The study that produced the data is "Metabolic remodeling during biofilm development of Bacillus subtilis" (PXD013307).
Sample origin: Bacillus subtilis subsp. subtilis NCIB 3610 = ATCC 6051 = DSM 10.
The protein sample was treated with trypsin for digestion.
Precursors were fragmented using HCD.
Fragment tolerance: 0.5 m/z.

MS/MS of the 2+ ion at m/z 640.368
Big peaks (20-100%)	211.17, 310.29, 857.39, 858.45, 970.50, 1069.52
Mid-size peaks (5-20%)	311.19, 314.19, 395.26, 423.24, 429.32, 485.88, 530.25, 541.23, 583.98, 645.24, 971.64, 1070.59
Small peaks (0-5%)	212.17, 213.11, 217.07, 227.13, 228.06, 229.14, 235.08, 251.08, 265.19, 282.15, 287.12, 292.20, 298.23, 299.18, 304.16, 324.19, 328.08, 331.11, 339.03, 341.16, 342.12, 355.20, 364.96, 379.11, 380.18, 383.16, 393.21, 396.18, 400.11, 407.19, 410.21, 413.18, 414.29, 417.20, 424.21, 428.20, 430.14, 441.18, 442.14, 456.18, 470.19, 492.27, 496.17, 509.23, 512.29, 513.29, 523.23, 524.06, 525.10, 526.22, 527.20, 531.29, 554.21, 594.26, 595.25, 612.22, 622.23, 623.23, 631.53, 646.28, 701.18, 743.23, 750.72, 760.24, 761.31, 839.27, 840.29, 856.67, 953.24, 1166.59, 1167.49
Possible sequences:
#1 LPVLPDDLIER (confidence 0.99)
Formula: C58H98N14O18
Calculated monoisotopic mass: 1278.7184 Da
Share of listed intensity explained: 77%
Bond coverage: 7 of 10
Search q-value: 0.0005
Species: Bacillus subtilis
Measured neutral mass: 1278.721 Da
Residues whose order the peaks leave open: L8-R11
Matched peaks:
ion	m/z
y4	530.25
y5 +D	645.24
y6 +D	760.24
y7 +P	857.39
y7^2	429.32
y8 +L	970.50
y8^2	485.88
y9 +V	1069.52
y10 +P	1166.59
y10^2	583.98
b2 +LP	211.17
b3 +V	310.29
b4 +L	423.24
y5-18^2	314.19
y7-17	840.29
y9-18^2	526.22
b3-18	292.20
a3	282.15
a4	395.26
b4 isotope	424.21
y4 isotope	531.29
y5 isotope	646.28
y6 isotope	761.31
y7 isotope	858.45
y8 isotope	971.64
y9 isotope	1070.59
y10 isotope	1167.49